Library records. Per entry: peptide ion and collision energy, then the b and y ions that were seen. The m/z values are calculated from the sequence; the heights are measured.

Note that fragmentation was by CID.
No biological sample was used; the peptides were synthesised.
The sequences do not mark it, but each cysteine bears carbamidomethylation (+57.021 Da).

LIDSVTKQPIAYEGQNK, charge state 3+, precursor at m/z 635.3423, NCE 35
223.6215 : 10 y4 2+
227.1754 : 80 b2
261.1557 : 20 y2
342.2024 : 40 b3
369.6745 : 50 y6 2+
389.2143 : 10 y3
405.1931 : 40 y7 2+
429.2344 : 40 b4
443.2556 : 40 b8 2+
446.2358 : 140 y4
461.7351 : 20 y8 2+
491.7820 : 140 b9 2+
510.2614 : 450 y9 2+
528.3028 : 120 b5
548.3240 : 380 b10 2+
574.2908 : 70 y10 2+
575.2784 : 190 y5
583.8426 : 240 b11 2+
629.3505 : 40 b6
665.3743 : 80 b12 2+
688.8621 : 480 y12 2+
729.8956 : 190 b13 2+
738.3417 : 320 y6
757.4454 : 60 b7
758.4063 : 20 b14 2+
781.9123 : 180 y14 2+
809.3788 : 480 y7
822.4356 : 30 b15 2+
839.4258 : 1000 y15 2+
879.4570 : 30 b16 2+
885.5040 : 170 b8
895.9678 : 30 y16 2+
922.4629 : 30 y8
982.5568 : 40 b9
1019.5156 : 90 y9
1095.6409 : 40 b10
1166.6780 : 30 b11

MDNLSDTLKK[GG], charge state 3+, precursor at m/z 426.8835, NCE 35
247.0747 : 180 b2
251.6710 : 60 y3 2+
302.1949 : 300 y4 2+
359.7083 : 130 y5 2+
361.1176 : 100 b3
389.2507 : 1000 y2
403.2243 : 200 y6 2+
459.7664 : 110 y7 2+
474.2017 : 200 b4
502.3347 : 430 y3
509.7473 : 20 b9 2+
516.7878 : 280 y8 2+
561.2337 : 60 b5
574.3013 : 890 y9 2+
603.3824 : 180 y4
676.2607 : 160 b6
718.4094 : 130 y5
777.3083 : 90 b7
805.4414 : 100 y6

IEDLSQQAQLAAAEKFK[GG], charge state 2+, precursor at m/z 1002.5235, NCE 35
358.1609 : 100 b3
408.2242 : 420 y2
471.2449 : 50 b4
496.2822 : 10 y8 2+
536.3191 : 450 y3
558.2770 : 40 b5
595.8300 : 10 y10 2+
659.8593 : 10 y11 2+
665.3617 : 400 y4
686.3356 : 70 b6
723.8886 : 40 y12 2+
736.3988 : 840 y5
767.4046 : 120 y13 2+
807.4359 : 1000 y6
814.3941 : 150 b7
823.9467 : 240 y14 2+
872.4492 : 40 b16 2+
878.4730 : 960 y7
881.4601 : 350 y15 2+
885.4312 : 160 b8
945.9814 : 720 y16 2+
991.5571 : 350 y8
1013.4898 : 80 b9
1119.6157 : 320 y9
1126.5739 : 240 b10
1190.6528 : 570 y10
1197.6110 : 270 b11
1268.6481 : 230 b12
1318.7114 : 270 y11
1339.6852 : 140 b13
1446.7699 : 160 y12
1468.7278 : 170 b14
1533.8020 : 230 y13
1596.8228 : 60 b15
1646.8860 : 10 y14
1743.8912 : 290 b16
1761.9130 : 40 y15

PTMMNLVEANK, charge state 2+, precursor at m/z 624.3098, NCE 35
199.1077 : 133 b2
261.1557 : 120 y2
330.1482 : 169 b3
332.1928 : 241 y3
461.2354 : 626 y4
525.2595 : 96 y9 2+
560.3038 : 482 y5
575.2316 : 169 b5
575.7834 : 60 y10 2+
673.3879 : 277 y6
688.3157 : 217 b6
787.3841 : 868 b7
916.4267 : 193 b8
918.4713 : 650 y8
987.4638 : 120 b9
1049.5118 : 1000 y9
1101.5067 : 84 b10
1150.5594 : 253 y10

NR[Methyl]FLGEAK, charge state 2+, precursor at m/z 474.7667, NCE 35
147.1128 : 50 y1
218.1499 : 370 y2
285.1670 : 10 b2
401.7140 : 10 b7 2+
404.2140 : 40 y4
417.7452 : 30 y7 2+
432.2354 : 10 b3
517.2980 : 20 y5
545.3195 : 70 b4
602.3409 : 40 b5
664.3665 : 20 y6
731.3835 : 1000 b6
802.4206 : 290 b7
834.4832 : 20 y7

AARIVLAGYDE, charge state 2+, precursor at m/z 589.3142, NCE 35
263.0874 : 450 y2
299.1826 : 50 b3
312.7132 : 20 b6 2+
348.2318 : 10 b7 2+
376.7425 : 40 b8 2+
412.2667 : 70 b4
426.1507 : 120 y3
458.2742 : 200 b9 2+
483.1722 : 500 y4
511.3351 : 590 b5
515.7877 : 690 b10 2+
518.2771 : 50 y9 2+
553.7957 : 70 y10 2+
554.2093 : 560 y5
624.4191 : 680 b6
667.2933 : 530 y6
695.4563 : 1000 b7
752.4777 : 370 b8
766.3618 : 70 y7
879.4458 : 70 y8
915.5411 : 830 b9
1030.5680 : 280 b10

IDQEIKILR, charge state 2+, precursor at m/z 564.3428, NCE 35
175.1190 : 259 y1
229.1183 : 74 b2
288.2030 : 185 y2
321.7367 : 56 y5 2+
357.1768 : 93 b3
386.2580 : 19 y6 2+
401.2871 : 389 y3
420.7449 : 37 b7 2+
450.2873 : 778 y7 2+
486.2195 : 259 b4
507.8008 : 1000 y8 2+
529.3820 : 667 y4
599.3035 : 111 b5
642.4661 : 481 y5
727.3985 : 37 b6
771.5087 : 333 y6
840.4825 : 130 b7
899.5673 : 167 y7
953.5666 : 222 b8
1014.5942 : 56 y8

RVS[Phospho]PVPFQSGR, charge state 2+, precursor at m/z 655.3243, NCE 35
256.1768 : 60 b2
319.1725 : 20 y3
423.1752 : 30 b3
447.2310 : 10 y4
527.7395 : 20 y9 2+
539.7577 : 10 b9 2+
568.2684 : 10 b10 2+
594.2994 : 20 y5
619.2963 : 260 b5
691.3522 : 370 y6
863.4175 : 10 b7
887.4734 : 1000 y8
991.4761 : 30 b8
1054.4717 : 40 y9
1135.5295 : 10 b10

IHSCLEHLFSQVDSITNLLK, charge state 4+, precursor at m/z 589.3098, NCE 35
251.1503 : 25 b2
260.1969 : 150 y2
294.6894 : 50 y5 2+
351.2314 : 50 y6 2+
373.2809 : 100 y3
394.7475 : 125 y7 2+
451.5520 : 100 b11 3+
452.2609 : 175 y8 2+
484.5749 : 475 b12 3+
487.3239 : 175 y4
501.7951 : 100 y9 2+
522.9172 : 525 b13 3+
538.9665 : 25 y14 3+
551.9279 : 475 b14 3+
569.2791 : 350 b9 2+
611.2970 : 50 b5
612.7952 : 125 b10 2+
623.3051 : 250 b16 3+
661.3194 : 50 b17 3+
676.8244 : 1000 b11 2+
699.0141 : 450 b18 3+
701.4556 : 250 y6
702.0296 : 100 y18 3+
726.3586 : 650 b12 2+
736.7088 : 375 b19 3+
783.8721 : 400 b13 2+
788.4876 : 400 y7
827.3881 : 575 b14 2+
883.9302 : 25 b15 2+
903.5146 : 400 y8
991.4755 : 25 b17 2+
1048.0175 : 100 b18 2+

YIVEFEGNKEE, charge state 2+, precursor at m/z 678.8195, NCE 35
277.1030 : 380 y2
376.2231 : 140 b3
405.1980 : 120 y3
505.2657 : 190 b4
519.2409 : 60 y4
540.7717 : 160 b9 2+
576.2624 : 370 y5
597.2878 : 230 y10 2+
605.2930 : 610 b10 2+
652.3341 : 200 b5
705.3050 : 250 y6
781.3767 : 290 b6
838.3981 : 70 b7
852.3734 : 430 y7
952.4411 : 90 b8
981.4160 : 450 y8
1080.4844 : 1000 y9
1193.5685 : 60 y10
1209.5786 : 480 b10

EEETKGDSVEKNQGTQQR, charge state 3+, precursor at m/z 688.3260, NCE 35
259.0925 : 10 b2
303.1775 : 80 y2
309.1425 : 10 b5 2+
359.1855 : 30 y6 2+
388.1351 : 30 b3
431.2361 : 180 y3
480.2545 : 290 y8 2+
488.2169 : 40 b9 2+
489.1827 : 40 b4
532.2838 : 160 y4
544.7758 : 160 y9 2+
552.7382 : 30 b10 2+
589.3052 : 1000 y5
594.3100 : 50 y10 2+
617.2777 : 40 b5
637.8260 : 230 y11 2+
673.8071 : 170 b12 2+
674.2991 : 40 b6
717.3638 : 590 y6
723.8502 : 200 y13 2+
737.8364 : 70 b13 2+
766.3472 : 30 b14 2+
787.8977 : 70 y14 2+
789.3261 : 70 b7
816.8710 : 20 b15 2+
831.4067 : 40 y7
838.4215 : 180 y15 2+
876.3582 : 20 b8
880.9003 : 80 b16 2+
902.9428 : 160 y16 2+
944.9296 : 90 b17 2+
959.5017 : 150 y8
967.4641 : 10 y17 2+
975.4266 : 70 b9
1088.5443 : 80 y9
1104.4691 : 90 b10